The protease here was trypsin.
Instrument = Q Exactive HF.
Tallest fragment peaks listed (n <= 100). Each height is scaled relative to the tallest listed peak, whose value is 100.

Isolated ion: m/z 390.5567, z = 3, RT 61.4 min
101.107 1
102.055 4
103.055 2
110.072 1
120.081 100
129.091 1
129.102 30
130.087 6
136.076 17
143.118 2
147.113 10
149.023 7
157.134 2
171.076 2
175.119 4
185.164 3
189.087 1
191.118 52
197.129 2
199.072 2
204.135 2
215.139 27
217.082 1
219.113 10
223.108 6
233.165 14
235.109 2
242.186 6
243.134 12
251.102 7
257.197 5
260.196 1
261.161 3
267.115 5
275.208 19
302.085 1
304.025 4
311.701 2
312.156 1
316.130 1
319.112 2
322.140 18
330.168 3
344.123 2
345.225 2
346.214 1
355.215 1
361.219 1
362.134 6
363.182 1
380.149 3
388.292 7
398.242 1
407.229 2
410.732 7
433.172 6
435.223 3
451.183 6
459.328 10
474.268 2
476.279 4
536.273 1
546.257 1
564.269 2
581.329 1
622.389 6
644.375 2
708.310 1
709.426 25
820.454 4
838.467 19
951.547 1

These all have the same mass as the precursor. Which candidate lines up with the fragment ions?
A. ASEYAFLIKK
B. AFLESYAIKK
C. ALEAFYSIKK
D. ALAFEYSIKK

B

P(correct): 99%
What each peak is: 101.107 = K immonium, 102.055 = E immonium, 120.081 = F immonium, 129.102 = y1-H2O, 130.087 = y1-NH3, 136.076 = Y immonium, 147.113 = y1, 189.087 = internal-ES-CO, 191.118 = a2, 199.072 = internal-ES-H2O, 215.139 = internal-LE-CO, 217.082 = internal-ES, 219.113 = b2, 223.108 = internal-SY-CO, 233.165 = internal-FL-CO, 235.109 = internal-YA, 242.186 = internal-IK, 243.134 = internal-LE, 251.102 = internal-SY, 257.197 = y2-H2O, 261.161 = internal-FL, 275.208 = y2, 311.701 = y5^2, 312.156 = internal-LES-H2O, 322.140 = internal-SYA, 330.168 = internal-LES, 346.214 = y6-H2O^2, 355.215 = y6^2, 388.292 = y3, 410.732 = y7-H2O^2, 435.223 = internal-SYAI, 451.183 = internal-ESYA, 459.328 = y4, 476.279 = y8^2, 622.389 = y5, 709.426 = y6, 820.454 = y7-H2O, 838.467 = y7, 951.547 = y8